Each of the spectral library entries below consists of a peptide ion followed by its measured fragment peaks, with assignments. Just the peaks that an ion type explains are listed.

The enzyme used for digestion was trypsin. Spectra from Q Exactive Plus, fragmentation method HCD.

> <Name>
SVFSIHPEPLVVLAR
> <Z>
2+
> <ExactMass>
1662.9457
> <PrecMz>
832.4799
# mz	relative abundance [%]	annotation
120.0810	53	immonium F
158.0926	9	y1-NH3
159.1127	31	a2
175.1189	55	y1
183.1493	9	int(PL-CO)
187.1074	36	b2
211.1441	9	int(PL)
227.1026	9	int(PE)
235.1213	8	int(HP)
334.1765	9	b3
403.1971	24	b4-H2O
421.2082	10	b4
745.4199	100	b14++
767.5148	24	y7
993.6078	81	y9
1130.6682	25	y10
Probability correct: 99%